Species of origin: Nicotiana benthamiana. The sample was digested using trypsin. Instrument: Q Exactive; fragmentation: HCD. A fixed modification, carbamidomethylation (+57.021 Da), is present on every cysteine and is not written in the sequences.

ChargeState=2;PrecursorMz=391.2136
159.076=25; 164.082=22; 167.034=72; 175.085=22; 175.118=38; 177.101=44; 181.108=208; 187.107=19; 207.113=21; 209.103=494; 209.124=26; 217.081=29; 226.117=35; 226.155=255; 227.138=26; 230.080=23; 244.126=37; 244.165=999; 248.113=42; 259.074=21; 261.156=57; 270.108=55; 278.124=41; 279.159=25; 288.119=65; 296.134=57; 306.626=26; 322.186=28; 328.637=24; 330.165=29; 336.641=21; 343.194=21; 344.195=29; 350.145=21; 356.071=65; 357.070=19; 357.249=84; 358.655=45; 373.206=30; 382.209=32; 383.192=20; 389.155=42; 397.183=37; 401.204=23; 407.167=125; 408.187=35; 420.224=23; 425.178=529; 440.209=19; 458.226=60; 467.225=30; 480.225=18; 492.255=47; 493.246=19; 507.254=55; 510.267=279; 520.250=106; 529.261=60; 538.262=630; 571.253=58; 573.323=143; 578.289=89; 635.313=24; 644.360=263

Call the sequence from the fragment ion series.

The 2+ precursor at m/z 391.2136 corresponds to a neutral mass of 780.413 Da.

y ladder, starting at 19.018 for water plus a proton, read from the C-terminus:
y2 244.165: +225.147 = a gap that fits K + P (order open)
y3 357.249: +113.084 = L/I
y5 573.323: +216.074 = a gap that fits D + T, or E + S (order open)
y6 644.360: +71.037 = A
Last y ion to whole peptide (MH+): 137.06 = H

b series | from N-terminus | start H+ (1.007):
b2 209.103: +208.096 = a gap that fits A + H (order open)
b3 296.134: +87.031 = S
b4 425.178: +129.044 = E
b5 538.262: +113.084 = L/I
b6 635.313: +97.051 = P
From the final b ion to the whole peptide (MH+ minus water): 128.10 = K

It matches HASELPK, which is 780.413 Da by calculation. The mass differences alone cannot distinguish L from I.

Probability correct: 0.99
Fragment ions:
244.165  y2
357.249  y3
573.323  y5
644.360  y6
209.103  b2
296.134  b3
425.178  b4
538.262  b5
635.313  b6
226.155  y2-H2O
227.138  y2-NH3
278.124  b3-H2O
407.167  b4-H2O
520.250  b5-H2O
181.108  a2
397.183  a4
510.267  a5
382.209  precursor-H2O^2
159.076  internal-AS
217.081  internal-SE
270.108  internal-ASE-H2O
288.119  internal-ASE
330.165  internal-SEL
401.204  internal-ASEL